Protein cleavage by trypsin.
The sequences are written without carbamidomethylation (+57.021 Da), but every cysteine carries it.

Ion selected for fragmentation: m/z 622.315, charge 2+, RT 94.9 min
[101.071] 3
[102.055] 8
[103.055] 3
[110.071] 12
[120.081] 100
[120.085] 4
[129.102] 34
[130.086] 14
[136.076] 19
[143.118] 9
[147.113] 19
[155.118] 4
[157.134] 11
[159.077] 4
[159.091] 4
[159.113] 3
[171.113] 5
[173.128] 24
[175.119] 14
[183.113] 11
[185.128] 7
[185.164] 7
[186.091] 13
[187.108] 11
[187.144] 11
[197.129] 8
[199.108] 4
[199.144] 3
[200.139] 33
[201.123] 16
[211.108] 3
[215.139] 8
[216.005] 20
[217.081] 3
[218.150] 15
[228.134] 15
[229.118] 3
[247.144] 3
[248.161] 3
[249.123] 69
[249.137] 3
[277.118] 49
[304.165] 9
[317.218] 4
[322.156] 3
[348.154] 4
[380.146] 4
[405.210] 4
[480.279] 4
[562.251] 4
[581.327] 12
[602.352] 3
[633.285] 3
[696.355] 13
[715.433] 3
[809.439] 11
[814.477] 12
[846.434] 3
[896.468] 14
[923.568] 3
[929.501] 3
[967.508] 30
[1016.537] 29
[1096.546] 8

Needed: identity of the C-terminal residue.
Lysine (K).

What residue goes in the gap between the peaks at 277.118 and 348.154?
The spacing of 71.036 matches alanine (A), whose residue mass is 71.037.

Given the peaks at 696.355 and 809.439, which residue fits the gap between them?
Measured gap 113.084 versus residue mass 113.084: a match to leucine or isoleucine (L/I).

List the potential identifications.
FEASIDTYVAK - firm, 99%

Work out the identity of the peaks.
immonium E 102.055, immonium F 120.081, y1-H2O 129.102, y1-NH3 130.086, immonium Y 136.076, int VA-CO 143.118, y1 147.113, int AS 159.077, int VA 171.113, y2-H2O 200.139, y2-NH3 201.123, int DT 217.081, y2 218.150, int ID 229.118, a2 249.123, b2 277.118, y3 317.218, b3 348.154, int DTY 380.146, y4 480.279, y5 581.327, y6 696.355, y7 809.439, y8 896.468, y9 967.508, y10 1096.546

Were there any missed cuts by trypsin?
No.

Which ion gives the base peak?
The annotation at m/z 120.081 is immonium F, which stands for the immonium ion of phenylalanine.

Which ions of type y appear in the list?
y1, y2, y3, y4, y5, y6, y7, y8, y9 and y10.